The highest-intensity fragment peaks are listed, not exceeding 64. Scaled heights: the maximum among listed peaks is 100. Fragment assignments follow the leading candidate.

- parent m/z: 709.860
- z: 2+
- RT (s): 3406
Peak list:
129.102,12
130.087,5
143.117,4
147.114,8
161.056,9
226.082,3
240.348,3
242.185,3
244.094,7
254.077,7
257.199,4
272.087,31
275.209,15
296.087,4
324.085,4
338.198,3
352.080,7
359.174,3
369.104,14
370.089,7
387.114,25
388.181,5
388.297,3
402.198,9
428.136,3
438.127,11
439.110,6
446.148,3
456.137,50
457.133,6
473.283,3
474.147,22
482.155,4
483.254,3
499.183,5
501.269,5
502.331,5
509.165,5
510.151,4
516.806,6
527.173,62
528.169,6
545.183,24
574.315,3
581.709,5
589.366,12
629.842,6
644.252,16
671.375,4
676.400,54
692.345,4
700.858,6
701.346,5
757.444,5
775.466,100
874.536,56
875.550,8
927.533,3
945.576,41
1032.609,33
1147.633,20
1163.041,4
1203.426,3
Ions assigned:
* 147.11 = y(1) +K
* 275.21 = y(2) +K
* 388.30 = y(3) +I
* 502.33 = y(4) +N
* 589.37 = y(5) +S
* 676.40 = y(6) +S
* 775.47 = y(7) +V
* 874.54 = y(8) +V
* 945.58 = y(9) +A
* 473.28 = y(9)^2
* 1032.61 = y(10) +S
* 516.81 = y(10)^2
* 1147.63 = y(11) +D
* 574.32 = y(11)^2
* 272.09 = b(2) +(+27.99)-DQ
* 387.11 = b(3) +D
* 474.15 = b(4) +S
* 545.18 = b(5) +A
* 644.25 = b(6) +V
* 129.10 = y(1)-H2O
* 130.09 = y(1)-NH3
* 257.20 = y(2)-H2O
* 629.84 = y(12)-NH3^2
* 254.08 = b(2)-H2O
* 369.10 = b(3)-H2O
* 370.09 = b(3)-NH3
* 456.14 = b(4)-H2O
* 527.17 = b(5)-H2O
* 244.09 = a(2)
* 446.15 = a(4)
* 700.86 = precursor-H2O^2
* 701.35 = precursor-NH3^2
* 242.19 = internal IK
* 388.18 = internal VSSN
* 402.20 = internal SSNI
Interpretation: (+27.99)-DQDSAVVSSNIKK - fairly confident, 90%
Formula: C58H99N17O24
Share of listed intensity explained: 84%
Cleavages seen: 11 of 12
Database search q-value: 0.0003
Protein's organism: Saccharomyces cerevisiae
Measured neutral mass: 1417.705 Da
Order taken from the database: D1-Q2

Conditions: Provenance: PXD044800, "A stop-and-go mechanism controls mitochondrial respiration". Organism: Saccharomyces cerevisiae. Protease used: trypsin. These spectra were measured on Orbitrap Exploris 480.